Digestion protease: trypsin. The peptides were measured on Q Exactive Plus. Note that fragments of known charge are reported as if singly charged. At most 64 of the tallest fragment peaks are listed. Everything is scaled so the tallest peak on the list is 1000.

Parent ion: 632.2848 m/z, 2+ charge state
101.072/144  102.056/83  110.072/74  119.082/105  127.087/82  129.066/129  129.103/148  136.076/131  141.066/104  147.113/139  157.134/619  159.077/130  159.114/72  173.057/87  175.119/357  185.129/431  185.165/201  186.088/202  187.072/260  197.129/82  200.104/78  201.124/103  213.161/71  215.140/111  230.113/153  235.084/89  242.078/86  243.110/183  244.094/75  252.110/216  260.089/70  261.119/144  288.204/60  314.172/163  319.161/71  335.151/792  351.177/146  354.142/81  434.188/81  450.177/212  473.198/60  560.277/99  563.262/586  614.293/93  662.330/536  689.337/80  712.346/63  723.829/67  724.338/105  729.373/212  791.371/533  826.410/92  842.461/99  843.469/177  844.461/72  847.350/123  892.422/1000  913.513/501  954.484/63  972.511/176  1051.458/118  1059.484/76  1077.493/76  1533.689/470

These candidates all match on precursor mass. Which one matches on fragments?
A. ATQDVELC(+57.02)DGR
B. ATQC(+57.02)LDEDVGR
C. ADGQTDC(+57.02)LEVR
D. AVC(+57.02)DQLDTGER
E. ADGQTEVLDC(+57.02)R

E
Matched fragment ions of the b and y series: 1 for A, 1 for B, 7 for C, 1 for D and 11 for E.

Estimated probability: 99%
Peaks accounted for: 101.072 is Imm-Q, 102.056 is Imm-E, 159.077 is a(2), 175.119 is y(1), 187.072 is b(2), 244.094 is b(3), 335.151 is y(2), 354.142 is b(4)-H2O, 450.177 is y(3), 473.198 is b(5), 563.262 is y(4), 662.330 is y(5), 791.371 is y(6), 892.422 is y(7), 1059.484 is y(9)-H2O, 1077.493 is y(9)